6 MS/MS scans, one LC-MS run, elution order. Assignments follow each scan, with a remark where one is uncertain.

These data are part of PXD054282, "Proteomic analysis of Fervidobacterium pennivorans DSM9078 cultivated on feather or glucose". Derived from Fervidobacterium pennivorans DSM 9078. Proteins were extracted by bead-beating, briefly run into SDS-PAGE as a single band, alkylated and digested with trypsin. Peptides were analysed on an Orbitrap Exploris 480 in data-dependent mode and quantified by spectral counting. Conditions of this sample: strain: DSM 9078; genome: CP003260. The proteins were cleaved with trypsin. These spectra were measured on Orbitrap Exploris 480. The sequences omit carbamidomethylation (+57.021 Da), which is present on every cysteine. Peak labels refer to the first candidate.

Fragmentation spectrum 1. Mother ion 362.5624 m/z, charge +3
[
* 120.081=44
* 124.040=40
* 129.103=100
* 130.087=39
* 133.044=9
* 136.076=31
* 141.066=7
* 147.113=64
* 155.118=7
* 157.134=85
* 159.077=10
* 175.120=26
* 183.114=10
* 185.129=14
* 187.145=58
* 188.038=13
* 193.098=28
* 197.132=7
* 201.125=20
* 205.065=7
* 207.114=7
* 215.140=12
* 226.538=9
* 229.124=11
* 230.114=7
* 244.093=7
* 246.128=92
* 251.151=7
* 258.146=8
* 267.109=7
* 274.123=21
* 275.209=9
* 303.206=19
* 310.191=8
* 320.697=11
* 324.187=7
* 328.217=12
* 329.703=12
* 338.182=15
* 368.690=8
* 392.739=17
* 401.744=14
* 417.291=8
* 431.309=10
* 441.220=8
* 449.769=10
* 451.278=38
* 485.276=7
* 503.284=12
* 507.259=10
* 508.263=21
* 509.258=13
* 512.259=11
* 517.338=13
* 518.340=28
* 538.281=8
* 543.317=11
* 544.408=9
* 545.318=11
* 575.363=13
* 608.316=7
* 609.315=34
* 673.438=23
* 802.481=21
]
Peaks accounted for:
ion	m/z
y1	175.120
y3	431.309
y5	673.438
y6	802.481
y6^2	401.744
y7^2	451.278
b2	185.129
y5-H2O^2	328.217
y6-H2O^2	392.739
a2	157.134
Possible sequences: {"AIVEEIKKR": "50%"}

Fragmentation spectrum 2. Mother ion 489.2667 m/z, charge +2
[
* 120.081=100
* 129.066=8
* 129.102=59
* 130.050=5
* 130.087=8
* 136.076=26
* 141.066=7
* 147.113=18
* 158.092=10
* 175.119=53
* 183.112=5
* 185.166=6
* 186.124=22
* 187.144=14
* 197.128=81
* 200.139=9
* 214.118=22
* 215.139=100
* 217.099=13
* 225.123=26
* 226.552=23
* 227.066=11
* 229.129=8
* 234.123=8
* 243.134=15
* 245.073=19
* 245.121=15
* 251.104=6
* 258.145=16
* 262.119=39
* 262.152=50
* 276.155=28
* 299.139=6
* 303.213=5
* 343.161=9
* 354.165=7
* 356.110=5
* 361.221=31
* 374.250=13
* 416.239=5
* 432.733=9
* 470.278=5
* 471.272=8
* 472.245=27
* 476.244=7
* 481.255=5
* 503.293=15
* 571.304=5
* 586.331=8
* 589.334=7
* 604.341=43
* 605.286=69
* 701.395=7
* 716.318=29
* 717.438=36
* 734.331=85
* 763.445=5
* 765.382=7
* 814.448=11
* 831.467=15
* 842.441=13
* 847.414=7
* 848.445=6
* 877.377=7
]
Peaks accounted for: none made
Possible sequences: not identified

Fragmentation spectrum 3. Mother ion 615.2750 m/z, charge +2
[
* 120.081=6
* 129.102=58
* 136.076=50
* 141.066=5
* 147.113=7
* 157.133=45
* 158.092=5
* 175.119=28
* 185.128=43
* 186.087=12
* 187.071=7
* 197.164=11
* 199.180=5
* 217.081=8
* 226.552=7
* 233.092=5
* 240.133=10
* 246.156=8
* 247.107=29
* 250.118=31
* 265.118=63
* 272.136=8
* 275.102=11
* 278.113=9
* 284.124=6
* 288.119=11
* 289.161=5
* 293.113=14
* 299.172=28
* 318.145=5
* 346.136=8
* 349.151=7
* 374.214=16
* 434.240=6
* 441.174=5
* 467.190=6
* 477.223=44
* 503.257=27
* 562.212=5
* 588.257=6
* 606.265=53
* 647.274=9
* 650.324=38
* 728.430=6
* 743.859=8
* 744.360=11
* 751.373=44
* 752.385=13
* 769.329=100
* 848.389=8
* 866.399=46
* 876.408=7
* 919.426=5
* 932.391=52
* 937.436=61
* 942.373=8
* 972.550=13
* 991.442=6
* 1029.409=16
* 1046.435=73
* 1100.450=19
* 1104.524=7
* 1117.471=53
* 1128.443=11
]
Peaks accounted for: none made
Possible sequences: unknown

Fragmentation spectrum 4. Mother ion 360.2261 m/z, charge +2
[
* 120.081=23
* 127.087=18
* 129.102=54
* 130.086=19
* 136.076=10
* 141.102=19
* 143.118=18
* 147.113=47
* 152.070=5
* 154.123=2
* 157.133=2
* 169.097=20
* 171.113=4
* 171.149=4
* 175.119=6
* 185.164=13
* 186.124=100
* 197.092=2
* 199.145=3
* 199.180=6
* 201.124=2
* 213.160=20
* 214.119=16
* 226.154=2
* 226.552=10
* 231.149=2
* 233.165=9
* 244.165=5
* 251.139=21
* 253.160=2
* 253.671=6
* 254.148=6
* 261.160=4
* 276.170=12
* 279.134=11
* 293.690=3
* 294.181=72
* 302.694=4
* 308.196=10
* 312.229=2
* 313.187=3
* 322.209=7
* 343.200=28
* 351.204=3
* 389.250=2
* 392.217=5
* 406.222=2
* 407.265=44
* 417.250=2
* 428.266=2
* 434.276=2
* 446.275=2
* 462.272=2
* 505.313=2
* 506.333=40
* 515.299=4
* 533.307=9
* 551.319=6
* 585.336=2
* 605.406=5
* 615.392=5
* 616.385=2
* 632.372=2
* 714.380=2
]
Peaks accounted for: none made
Possible sequences: not identified

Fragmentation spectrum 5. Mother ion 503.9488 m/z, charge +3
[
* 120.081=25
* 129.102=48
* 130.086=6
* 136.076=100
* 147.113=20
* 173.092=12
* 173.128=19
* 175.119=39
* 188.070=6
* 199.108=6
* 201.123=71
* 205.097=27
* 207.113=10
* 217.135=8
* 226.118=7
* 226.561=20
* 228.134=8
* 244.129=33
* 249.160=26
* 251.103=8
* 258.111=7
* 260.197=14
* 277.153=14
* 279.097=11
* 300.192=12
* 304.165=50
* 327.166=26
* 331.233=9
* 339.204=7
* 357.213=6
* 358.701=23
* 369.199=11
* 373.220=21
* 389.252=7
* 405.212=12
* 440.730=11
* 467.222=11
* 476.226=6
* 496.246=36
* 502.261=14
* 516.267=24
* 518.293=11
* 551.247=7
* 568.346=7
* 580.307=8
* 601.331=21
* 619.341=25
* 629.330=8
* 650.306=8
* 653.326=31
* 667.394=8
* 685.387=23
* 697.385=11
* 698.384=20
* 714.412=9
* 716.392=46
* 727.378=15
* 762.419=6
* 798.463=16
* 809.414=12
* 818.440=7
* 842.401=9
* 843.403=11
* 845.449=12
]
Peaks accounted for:
ion	m/z
y1	147.113
y5	551.247
y6	650.306
y1-H2O	129.102
y1-NH3	130.086
y3-H2O^2	173.092
imm. Y	136.076
Possible sequences: {"KIAAIYTVVMGSEK": "40%"}
Apparently also in the isolation window: KTPQLVMLVEPTR (3+, m/z 504.62): y1 175.119, y3 373.220, y4 502.261, b5 568.346, y5 601.331, y6 714.412, y7 845.449

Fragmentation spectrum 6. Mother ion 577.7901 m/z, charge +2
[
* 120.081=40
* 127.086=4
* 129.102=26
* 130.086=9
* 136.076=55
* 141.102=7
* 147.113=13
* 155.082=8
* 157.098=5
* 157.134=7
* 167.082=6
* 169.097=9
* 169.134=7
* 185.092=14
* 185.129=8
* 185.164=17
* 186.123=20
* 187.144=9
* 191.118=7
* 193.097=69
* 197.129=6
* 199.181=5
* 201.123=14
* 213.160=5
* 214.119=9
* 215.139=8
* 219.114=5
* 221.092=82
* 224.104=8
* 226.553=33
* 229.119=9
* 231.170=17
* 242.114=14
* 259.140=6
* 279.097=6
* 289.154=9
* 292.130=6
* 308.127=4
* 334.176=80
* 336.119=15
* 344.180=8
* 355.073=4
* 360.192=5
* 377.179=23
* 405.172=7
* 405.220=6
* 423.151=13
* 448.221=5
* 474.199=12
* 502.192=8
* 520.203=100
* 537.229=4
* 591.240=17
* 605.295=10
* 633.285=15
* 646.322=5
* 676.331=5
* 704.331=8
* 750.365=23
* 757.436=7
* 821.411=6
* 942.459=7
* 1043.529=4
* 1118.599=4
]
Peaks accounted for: none made
Possible sequences: no peptide assigned